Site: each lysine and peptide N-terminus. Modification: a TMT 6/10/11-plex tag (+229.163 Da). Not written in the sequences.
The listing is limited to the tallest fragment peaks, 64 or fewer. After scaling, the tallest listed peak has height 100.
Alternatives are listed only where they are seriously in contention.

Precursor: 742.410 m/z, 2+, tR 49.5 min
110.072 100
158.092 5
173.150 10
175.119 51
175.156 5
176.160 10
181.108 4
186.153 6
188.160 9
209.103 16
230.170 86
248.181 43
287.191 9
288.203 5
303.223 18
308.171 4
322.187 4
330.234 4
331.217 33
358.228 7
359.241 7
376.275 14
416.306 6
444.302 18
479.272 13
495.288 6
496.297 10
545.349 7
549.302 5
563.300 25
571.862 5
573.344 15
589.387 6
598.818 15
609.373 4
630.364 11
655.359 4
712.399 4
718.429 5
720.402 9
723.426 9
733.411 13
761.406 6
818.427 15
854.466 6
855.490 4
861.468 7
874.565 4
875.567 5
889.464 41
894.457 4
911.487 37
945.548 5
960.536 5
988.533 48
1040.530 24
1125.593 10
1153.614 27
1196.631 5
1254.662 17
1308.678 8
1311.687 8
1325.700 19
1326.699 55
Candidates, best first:
* TLEGMGAVHALR | secure, 99%
Chemical formula: C61[13C]4H111N18[15N]O18S | Calculated mass: 1482.8180 Da | Source protein: Titin (TTN, A0A5F5PKC5)
Labelled peaks: 110.072 immonium H, 158.092 y1-NH3, 175.119 y1, 181.108 internal HA-CO, 209.103 internal HA, 230.170 whole tag, 288.203 y2, 303.223 a1, 308.171 internal AVH, 322.187 internal HAL, 331.217 b1, 359.241 y3, 416.306 a2, 444.302 b2, 479.272 y4-NH3, 496.297 y4, 545.349 a3, 563.300 b9²⁺, 573.344 b3, 598.818 b10²⁺, 630.364 b4, 655.359 b11²⁺, 723.426 y7, 733.411 precursor-H2O²⁺, 761.406 b5, 818.427 b6, 854.466 y8, 861.468 a7, 889.464 b7, 894.457 y9-NH3, 911.487 y9, 960.536 a8, 988.533 b8, 1040.530 y10, 1125.593 b9, 1153.614 y11, 1196.631 b10

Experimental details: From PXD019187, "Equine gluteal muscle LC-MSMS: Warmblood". Source organism: Equus caballus. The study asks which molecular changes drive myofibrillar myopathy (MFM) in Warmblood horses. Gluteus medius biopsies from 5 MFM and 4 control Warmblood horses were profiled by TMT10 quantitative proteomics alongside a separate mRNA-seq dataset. Conditions of this sample: strain: Warmblood; material: gluteus medius muscle; mixed groups: myofibrillar myopathy and control horses in one TMT10 set; extract: RIPA buffer protein extract, tryptic peptides. Protein digestion was performed with trypsin. Instrument | Q Exactive HF.